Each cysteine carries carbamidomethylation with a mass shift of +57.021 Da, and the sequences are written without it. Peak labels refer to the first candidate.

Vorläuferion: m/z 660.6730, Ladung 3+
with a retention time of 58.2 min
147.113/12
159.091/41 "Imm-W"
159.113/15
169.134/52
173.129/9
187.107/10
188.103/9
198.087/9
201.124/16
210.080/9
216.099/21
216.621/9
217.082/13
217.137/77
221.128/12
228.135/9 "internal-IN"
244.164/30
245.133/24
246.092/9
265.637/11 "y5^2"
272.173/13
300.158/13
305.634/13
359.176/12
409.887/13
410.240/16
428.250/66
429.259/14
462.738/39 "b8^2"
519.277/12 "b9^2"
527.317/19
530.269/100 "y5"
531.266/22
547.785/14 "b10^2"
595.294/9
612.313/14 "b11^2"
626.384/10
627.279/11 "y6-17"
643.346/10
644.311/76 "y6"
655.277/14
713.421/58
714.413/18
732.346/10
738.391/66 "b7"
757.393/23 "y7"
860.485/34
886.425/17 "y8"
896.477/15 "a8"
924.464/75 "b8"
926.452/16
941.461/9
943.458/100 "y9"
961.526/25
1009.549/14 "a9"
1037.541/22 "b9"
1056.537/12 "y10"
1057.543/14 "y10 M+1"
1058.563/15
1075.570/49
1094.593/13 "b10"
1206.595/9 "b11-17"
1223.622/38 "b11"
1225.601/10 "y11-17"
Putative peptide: RPGQGLEWIGEINPSNGR
Reliability: strong
Elemental formula: C85H134N28O27
Monoisotopic mass: 1978.9973 Da
Mass error: -0.1 ppm
Intensity explained: 48%
Bond coverage: 7 of 17
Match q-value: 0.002
Peptide ends: one end was not made by the enzyme
Stretches of unproven order: R1-E7, P14-R18

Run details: The sample was obtained from Mus musculus. Proteins were subjected to digestion with trypsin. How were the spectra acquired? On Q Exactive HF, using HCD.